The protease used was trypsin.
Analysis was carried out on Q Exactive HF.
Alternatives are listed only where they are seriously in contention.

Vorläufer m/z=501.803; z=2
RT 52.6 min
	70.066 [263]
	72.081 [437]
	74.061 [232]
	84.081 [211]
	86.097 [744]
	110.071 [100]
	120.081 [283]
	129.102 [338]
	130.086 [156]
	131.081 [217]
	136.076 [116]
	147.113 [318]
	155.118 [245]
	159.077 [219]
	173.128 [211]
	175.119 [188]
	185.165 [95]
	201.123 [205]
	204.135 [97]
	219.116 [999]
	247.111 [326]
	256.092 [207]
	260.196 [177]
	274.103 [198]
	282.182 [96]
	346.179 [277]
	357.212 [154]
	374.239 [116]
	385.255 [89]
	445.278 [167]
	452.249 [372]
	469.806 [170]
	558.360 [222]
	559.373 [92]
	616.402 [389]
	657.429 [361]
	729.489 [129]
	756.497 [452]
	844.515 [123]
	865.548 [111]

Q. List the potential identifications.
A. M(ox)VVVLANLK
ID confidence: 99%
Other candidates: none in contention

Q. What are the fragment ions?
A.
147.113,y_1
260.196,y_2
374.239,y_3
445.278,y_4
558.360,y_5
657.429,y_6
756.497,y_7
247.111,b_2
346.179,b_3
129.102,y_1-H2O
130.086,y_1-NH3
357.212,y_3-NH3
282.182,b_3-CH4SO
219.116,a_2
469.806,p-CH4SO²⁺
72.081,V immonium
84.081,K-NH3 immonium
86.097,L/I immonium
Likely interfering peptide: ASDLGSIVIK [z=2] - b_2 159.077, b_3 274.103, y_6 616.402, y_7 729.489, y_8 844.515